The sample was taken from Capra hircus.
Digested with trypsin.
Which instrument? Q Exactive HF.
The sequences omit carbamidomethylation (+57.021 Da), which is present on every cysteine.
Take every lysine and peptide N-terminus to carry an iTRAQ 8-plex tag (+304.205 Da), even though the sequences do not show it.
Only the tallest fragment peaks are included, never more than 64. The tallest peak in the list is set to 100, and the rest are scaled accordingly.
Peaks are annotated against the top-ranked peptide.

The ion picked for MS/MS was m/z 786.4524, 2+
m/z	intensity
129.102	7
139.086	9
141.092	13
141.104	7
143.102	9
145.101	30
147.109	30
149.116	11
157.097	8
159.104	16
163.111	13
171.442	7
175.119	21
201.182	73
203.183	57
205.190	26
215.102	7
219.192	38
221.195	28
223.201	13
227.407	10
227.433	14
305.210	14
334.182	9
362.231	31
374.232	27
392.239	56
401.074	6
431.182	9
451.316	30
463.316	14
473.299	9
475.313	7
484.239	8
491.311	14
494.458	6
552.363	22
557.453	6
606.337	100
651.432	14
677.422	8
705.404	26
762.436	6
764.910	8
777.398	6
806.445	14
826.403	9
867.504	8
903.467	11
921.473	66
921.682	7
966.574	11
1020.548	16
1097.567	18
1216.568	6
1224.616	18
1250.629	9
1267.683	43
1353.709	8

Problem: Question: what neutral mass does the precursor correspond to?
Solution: 1570.890 Da, where the mass equals 2 times (m/z − 1.00728).

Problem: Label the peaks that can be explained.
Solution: y1 +K (451.316) | y2 +T (552.363) | y3 +V (651.432) | y5 +TD (867.504) | y6 +V (966.574) | b1 +S (392.239) | b2 +V (491.311) | b3 +D (606.337) | b4 +V (705.404) | b5 +T (806.445) | b6 +D (921.473) | b7 +V (1020.548) | b2-H2O (473.299) | b6-H2O (903.467) | a2 (463.316) | tag ion (305.210)

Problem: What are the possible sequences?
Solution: SVDVTDVTK - firm, 99%

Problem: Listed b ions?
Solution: b1, b2, b3, b4, b5, b6 and b7.